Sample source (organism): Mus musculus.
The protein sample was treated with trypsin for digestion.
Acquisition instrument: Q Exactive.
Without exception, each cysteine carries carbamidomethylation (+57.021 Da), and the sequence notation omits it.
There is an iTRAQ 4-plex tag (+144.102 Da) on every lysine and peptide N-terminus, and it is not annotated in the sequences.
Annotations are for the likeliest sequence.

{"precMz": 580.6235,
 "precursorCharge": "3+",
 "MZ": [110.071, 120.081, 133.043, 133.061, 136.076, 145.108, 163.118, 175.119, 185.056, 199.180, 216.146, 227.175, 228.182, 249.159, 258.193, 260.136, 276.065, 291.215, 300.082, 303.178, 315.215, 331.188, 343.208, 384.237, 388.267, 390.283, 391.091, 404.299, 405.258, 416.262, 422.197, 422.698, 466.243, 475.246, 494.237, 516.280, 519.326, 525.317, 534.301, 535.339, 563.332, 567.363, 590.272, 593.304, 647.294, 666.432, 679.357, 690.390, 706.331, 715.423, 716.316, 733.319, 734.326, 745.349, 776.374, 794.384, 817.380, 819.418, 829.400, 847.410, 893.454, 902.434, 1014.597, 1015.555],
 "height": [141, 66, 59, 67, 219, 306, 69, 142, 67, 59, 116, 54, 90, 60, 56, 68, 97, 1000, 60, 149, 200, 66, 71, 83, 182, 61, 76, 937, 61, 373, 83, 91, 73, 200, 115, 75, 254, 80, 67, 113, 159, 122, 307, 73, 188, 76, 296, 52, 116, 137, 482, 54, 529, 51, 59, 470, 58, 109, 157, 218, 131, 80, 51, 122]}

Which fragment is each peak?
y_1	291.215
y_2	404.299
b_6	734.326
b_6-18	716.316
y_5	794.384
b_4	590.272
whole tag	145.108
y_4	679.357
y_3	519.326
b_7	847.410
b_2	315.215
b_3	475.246
b_5	647.294
b_7-18	829.400
y_6	893.454
b_1	216.146
a_6	706.331
a_7	819.418
internal CN(deam)	276.065
internal DCD	391.091
imm(C(cam))	133.043
y_5-18	776.374

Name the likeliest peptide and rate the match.
1. AVCN(deam)GSLVDCDLK (confidence 0.99)

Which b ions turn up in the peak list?
b1, b2, b3, b4, b5, b6 and b7.